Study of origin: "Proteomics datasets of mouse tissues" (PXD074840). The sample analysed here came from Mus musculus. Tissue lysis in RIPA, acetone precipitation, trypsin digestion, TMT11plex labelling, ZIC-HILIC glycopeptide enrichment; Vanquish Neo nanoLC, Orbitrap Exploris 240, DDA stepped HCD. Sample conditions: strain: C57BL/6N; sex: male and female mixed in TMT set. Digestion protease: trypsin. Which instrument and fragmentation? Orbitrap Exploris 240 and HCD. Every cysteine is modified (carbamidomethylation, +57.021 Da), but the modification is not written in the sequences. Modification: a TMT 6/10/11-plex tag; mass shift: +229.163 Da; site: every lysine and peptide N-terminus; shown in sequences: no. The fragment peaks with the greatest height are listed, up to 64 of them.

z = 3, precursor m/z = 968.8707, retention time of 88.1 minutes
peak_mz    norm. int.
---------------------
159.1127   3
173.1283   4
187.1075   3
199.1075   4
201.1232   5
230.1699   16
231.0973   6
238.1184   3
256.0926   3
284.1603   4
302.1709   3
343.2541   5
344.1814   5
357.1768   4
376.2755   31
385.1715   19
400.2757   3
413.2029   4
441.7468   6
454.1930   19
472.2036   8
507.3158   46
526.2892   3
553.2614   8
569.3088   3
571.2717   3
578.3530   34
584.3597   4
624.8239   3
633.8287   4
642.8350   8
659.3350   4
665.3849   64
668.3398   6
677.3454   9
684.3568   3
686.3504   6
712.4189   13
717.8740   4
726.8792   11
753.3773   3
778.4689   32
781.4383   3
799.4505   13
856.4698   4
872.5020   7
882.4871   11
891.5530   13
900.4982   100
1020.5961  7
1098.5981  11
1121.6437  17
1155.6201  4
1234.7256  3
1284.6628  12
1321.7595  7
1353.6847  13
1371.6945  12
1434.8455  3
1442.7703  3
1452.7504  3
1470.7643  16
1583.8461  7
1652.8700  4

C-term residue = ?
K = lysine.

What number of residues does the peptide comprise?
Residues: 24.

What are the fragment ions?
m/z 376.2755: y(1)
m/z 507.3158: y(2)
m/z 578.3530: y(3)
m/z 665.3849: y(4)
m/z 778.4689: y(5)
m/z 891.5530: y(6)
m/z 1020.5961: y(7)
m/z 1121.6437: y(8)
m/z 1234.7256: y(9)
m/z 1321.7595: y(10)
m/z 1434.8455: y(11)
m/z 343.2541: b(1)
m/z 400.2757: b(2)
m/z 584.3597: b(4)
m/z 712.4189: b(5)
m/z 799.4505: b(6)
m/z 900.4982: b(7)
m/z 1098.5981: b(9)
m/z 1155.6201: b(10)
m/z 1284.6628: b(11)
m/z 1371.6945: b(12)
m/z 1470.7643: b(13)
m/z 1583.8461: b(14)
m/z 781.4383: b(6)-H2O
m/z 882.4871: b(7)-H2O
m/z 1353.6847: b(12)-H2O
m/z 1452.7504: b(13)-H2O
m/z 1652.8700: b(15)-H2O
m/z 872.5020: a(7)
m/z 1442.7703: a(13)
m/z 159.1127: internal SV-CO
m/z 173.1283: internal IS-CO
m/z 187.1075: internal SV
m/z 199.1075: internal TP
m/z 201.1232: internal IS
m/z 231.0973: internal TE
m/z 284.1603: internal SIT-H2O
m/z 302.1709: internal SIT
m/z 344.1814: internal ITE
m/z 357.1768: internal TPTG
m/z 385.1715: internal PTGE
m/z 472.2036: internal PTGES
m/z 571.2717: internal PTGESV
m/z 230.1699: cleaved tag

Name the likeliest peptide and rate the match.
LGPSQSTPTGESVISITELISAMK 99%